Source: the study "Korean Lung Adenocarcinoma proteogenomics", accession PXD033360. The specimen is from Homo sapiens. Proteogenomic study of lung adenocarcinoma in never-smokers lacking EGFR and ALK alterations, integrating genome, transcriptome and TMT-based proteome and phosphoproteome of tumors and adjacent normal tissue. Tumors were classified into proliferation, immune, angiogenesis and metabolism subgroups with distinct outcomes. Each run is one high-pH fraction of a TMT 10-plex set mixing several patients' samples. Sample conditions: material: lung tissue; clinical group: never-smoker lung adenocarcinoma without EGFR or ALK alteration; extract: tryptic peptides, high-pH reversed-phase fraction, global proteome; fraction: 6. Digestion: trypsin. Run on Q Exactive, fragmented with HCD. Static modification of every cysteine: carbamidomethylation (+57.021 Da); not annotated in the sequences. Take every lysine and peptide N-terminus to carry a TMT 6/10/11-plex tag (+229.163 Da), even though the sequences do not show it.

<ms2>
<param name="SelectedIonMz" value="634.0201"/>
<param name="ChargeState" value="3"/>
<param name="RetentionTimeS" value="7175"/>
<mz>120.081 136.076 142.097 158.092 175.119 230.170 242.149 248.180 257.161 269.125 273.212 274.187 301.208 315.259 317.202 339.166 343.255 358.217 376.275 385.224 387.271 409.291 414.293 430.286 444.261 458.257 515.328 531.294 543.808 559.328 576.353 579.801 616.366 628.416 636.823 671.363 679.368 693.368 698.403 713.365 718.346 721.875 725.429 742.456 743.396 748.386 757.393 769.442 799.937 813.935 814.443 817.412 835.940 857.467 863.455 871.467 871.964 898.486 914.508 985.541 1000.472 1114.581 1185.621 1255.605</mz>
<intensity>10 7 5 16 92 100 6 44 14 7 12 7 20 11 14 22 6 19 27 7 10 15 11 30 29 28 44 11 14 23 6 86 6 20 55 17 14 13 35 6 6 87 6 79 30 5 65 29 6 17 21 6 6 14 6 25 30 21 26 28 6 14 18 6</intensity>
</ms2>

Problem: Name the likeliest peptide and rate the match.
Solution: SLERAEAGDNLGALVR
Est. probability: 0.99

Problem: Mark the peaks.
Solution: 175.119 -> y1; 274.187 -> y2; 387.271 -> y3; 515.328 -> y5; 628.416 -> y6; 742.456 -> y7; 914.508 -> y9; 985.541 -> y10; 1114.581 -> y11; 1185.621 -> y12; 671.363 -> y13++; 317.202 -> b1; 430.286 -> b2; 559.328 -> b3; 358.217 -> b4++; 458.257 -> b6++; 579.801 -> b9++; 636.823 -> b10++; 693.368 -> b11++; 721.875 -> b12++; 757.393 -> b13++; 813.935 -> b14++; 158.092 -> y1-NH3; 257.161 -> y2-NH3; 725.429 -> y7-NH3; 698.403 -> b4-NH3; 769.442 -> b5-NH3; 385.224 -> b5-NH3++; 898.486 -> b6-NH3; 1255.605 -> b10-NH3; 713.365 -> b12-NH3++; 748.386 -> b13-H2O++; 242.149 -> internal-LGA; 230.170 -> intact tag; 814.443 -> b14++ iso1

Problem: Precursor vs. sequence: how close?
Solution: Using the theoretical m/z of 634.0198, one obtains an error of +0.4 ppm.

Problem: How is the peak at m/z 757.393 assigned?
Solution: The peak at m/z 757.393 comes from b13++, that is, the first 13 residues (SLERAEAGDNLGA), charge 2+.

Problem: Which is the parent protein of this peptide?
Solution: Elongation factor Tu, mitochondrial (TUFM, P49411), residues 315 to 330.